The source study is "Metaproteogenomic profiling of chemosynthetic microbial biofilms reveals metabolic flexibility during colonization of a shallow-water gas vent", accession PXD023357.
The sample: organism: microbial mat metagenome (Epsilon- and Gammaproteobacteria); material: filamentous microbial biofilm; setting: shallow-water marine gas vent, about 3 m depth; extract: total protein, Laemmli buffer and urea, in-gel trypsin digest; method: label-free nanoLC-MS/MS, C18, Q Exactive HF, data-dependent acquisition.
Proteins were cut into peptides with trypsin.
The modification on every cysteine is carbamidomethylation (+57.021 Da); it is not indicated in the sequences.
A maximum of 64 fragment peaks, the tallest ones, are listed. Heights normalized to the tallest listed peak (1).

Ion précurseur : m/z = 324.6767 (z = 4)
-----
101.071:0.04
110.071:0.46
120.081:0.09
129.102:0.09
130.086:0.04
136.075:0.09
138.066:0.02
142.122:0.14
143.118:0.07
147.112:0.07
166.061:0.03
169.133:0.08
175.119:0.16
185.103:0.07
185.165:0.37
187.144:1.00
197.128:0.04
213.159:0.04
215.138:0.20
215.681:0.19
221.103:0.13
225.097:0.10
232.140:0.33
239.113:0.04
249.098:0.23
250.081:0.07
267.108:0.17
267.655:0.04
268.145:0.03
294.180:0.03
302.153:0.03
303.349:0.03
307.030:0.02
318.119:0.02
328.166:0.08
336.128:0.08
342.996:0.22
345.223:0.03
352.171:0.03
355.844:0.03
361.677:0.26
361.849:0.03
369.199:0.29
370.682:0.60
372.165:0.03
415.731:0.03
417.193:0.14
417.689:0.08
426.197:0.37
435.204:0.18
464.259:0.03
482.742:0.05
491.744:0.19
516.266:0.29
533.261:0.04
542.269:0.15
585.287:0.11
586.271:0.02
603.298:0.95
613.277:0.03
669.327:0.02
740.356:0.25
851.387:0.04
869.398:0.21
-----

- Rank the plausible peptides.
  VITLEHSFHGR
ID confidence: 0.99

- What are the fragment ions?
  175.119 (y1), 232.140 (y2), 369.199 (y3), 185.103 (y3^2), 516.266 (y4), 603.298 (y5), 302.153 (y5^2), 740.356 (y6), 370.682 (y6^2), 869.398 (y7), 435.204 (y7^2), 491.744 (y8^2), 328.166 (y8^3), 542.269 (y9^2), 361.849 (y9^3), 213.159 (b2), 352.171 (y3-NH3), 585.287 (y5-H2O), 586.271 (y5-NH3), 361.677 (y6-H2O^2), 851.387 (y7-H2O), 426.197 (y7-H2O^2), 482.742 (y8-H2O^2), 533.261 (y9-H2O^2), 185.165 (a2), 187.144 (int. IT-CO), 197.128 (int. IT-H2O), 215.138 (int. IT), 225.097 (int. HS), 239.113 (int. EH-CO), 249.098 (int. EH-H2O), 267.108 (int. EH), 372.165 (int. HSF), 110.071 (imm. H), 120.081 (imm. F)

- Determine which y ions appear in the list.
  y1, y2, y3, y4, y5, y6, y7, y8 and y9.